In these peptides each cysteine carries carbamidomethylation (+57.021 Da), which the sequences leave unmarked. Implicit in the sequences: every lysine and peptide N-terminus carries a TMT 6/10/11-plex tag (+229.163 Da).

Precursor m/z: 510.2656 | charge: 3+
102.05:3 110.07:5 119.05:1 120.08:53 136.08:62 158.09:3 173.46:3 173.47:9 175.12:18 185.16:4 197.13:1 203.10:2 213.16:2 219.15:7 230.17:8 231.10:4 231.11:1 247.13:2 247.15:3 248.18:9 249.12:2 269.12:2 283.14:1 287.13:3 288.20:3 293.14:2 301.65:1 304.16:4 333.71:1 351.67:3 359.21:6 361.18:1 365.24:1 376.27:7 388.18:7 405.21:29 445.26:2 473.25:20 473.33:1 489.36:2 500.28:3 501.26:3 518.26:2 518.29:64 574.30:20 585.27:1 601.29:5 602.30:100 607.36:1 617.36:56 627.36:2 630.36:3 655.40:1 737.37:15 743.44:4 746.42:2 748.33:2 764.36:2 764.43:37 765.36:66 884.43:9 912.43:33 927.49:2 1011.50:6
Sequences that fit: {"ENEYFVITER": 0.99}
PTMs: only the fixed ones
Chemical formula: C66[13C]4H106N15[15N]O22
Mass error: -1.5 ppm
Bonds covered: 9 of 9
Protein: leucine--tRNA ligase (CTHT_0015400, G0S1Z5)
Neutral mass: 1527.775 Da
Fragment annotation:
102.05 3 imm. E
110.07 5 ?
119.05 1 ?
120.08 53 imm. F
136.08 62 imm. Y
158.09 3 y1-NH3
173.46 3 ?
173.47 9 ?
175.12 18 y1
185.16 4 internal VI-CO
197.13 1 ?
203.10 2 internal TE-CO
213.16 2 internal VI
219.15 7 internal FV-CO
230.17 8 cleaved tag
231.10 4 internal TE
231.11 1 ?
247.13 2 ?
247.15 3 internal FV
248.18 9 ?
249.12 2 ?
269.12 2 ?
283.14 1 ?
287.13 3 y2-NH3
288.20 3 ?
293.14 2 ?
301.65 1 ?
304.16 4 y2
333.71 1 ?
351.67 3 ?
359.21 6 b1
361.18 1 ?
365.24 1 ?
376.27 7 ?
388.18 7 y3-NH3
405.21 29 y3
445.26 2 a2
473.25 20 b2
473.33 1 ?
489.36 2 ?
500.28 3 y4-H2O
501.26 3 y4-NH3
518.26 2 ?
518.29 64 y4
574.30 20 a3
585.27 1 b3-NH3
601.29 5 ?
602.30 100 b3
607.36 1 ?
617.36 56 y5
627.36 2 ?
630.36 3 ?
655.40 1 ?
737.37 15 a4
743.44 4 ?
746.42 2 y6-H2O
748.33 2 b4-NH3
764.36 2 ?
764.43 37 y6
765.36 66 b4
884.43 9 a5
912.43 33 b5
927.49 2 y7
1011.50 6 b6

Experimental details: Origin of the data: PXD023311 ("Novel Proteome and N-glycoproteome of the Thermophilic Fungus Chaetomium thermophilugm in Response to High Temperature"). Sampled organism(s): Thermochaetoides thermophila. Recorded for this sample: strain: CGMCC 3.17990; material: mycelium; medium: CCM medium; time: 3 days growth; temperature: 30, 50 and 55 °C mixed in one TMT set; fraction: 6. The peptides result from digestion with trypsin. Mass spectrometer Q Exactive Plus, fragmentation HCD.